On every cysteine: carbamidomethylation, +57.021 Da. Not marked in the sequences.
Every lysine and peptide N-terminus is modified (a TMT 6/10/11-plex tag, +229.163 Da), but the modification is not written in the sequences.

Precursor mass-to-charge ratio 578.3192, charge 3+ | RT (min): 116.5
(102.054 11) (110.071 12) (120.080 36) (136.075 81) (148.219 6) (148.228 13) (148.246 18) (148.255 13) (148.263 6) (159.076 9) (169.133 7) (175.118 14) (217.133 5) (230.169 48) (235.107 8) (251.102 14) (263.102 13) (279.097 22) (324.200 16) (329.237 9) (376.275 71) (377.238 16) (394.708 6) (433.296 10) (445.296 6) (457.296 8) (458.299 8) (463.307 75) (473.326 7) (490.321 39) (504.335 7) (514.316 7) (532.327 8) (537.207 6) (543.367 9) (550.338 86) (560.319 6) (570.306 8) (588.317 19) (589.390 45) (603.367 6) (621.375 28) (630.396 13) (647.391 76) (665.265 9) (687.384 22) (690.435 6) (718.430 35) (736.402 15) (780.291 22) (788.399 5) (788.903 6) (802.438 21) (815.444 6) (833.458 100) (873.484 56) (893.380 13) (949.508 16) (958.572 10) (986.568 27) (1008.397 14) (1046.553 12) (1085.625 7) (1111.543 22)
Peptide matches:
1. QETVPFGDAVLATR [90%]
Modified residues: only the fixed ones
Formula: C74[13C]4H126N19[15N]O24
Calculated monoisotopic mass: 1731.9358 Da
Intensity explained: 17%
Taxon: Felis catus
Order not fixed by the main ion series: Q1-T3, G7-D8, A9-T13
Labelled peaks:
(102.054 11)[Imm-E] (110.071 12)[?] (120.080 36)[Imm-F] (136.075 81)[?] (148.219 6)[?] (148.228 13)[?] (148.246 18)[?] (148.255 13)[?] (148.263 6)[?] (159.076 9)[?] (169.133 7)[?] (175.118 14)[y1] (217.133 5)[?] (230.169 48)[intact tag] (235.107 8)[?] (251.102 14)[?] (263.102 13)[?] (279.097 22)[?] (324.200 16)[?] (329.237 9)[?] (376.275 71)[?] (377.238 16)[?] (394.708 6)[?] (433.296 10)[?] (445.296 6)[?] (457.296 8)[?] (458.299 8)[?] (463.307 75)[?] (473.326 7)[?] (490.321 39)[?] (504.335 7)[?] (514.316 7)[?] (532.327 8)[?] (537.207 6)[?] (543.367 9)[?] (550.338 86)[?] (560.319 6)[a3] (570.306 8)[b3-H2O] (588.317 19)[b3] (589.390 45)[?] (603.367 6)[?] (621.375 28)[?] (630.396 13)[y6] (647.391 76)[?] (665.265 9)[?] (687.384 22)[b4] (690.435 6)[?] (718.430 35)[?] (736.402 15)[?] (780.291 22)[?] (788.399 5)[?] (788.903 6)[?] (802.438 21)[y8] (815.444 6)[?] (833.458 100)[?] (873.484 56)[?] (893.380 13)[?] (949.508 16)[y9] (958.572 10)[?] (986.568 27)[?] (1008.397 14)[?] (1046.553 12)[y10] (1085.625 7)[?] (1111.543 22)[?]

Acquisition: Sample from Felis catus. Conditions of this sample: material: kidney cortex. Digestion of the proteins employed trypsin. Run on Orbitrap Fusion Lumos.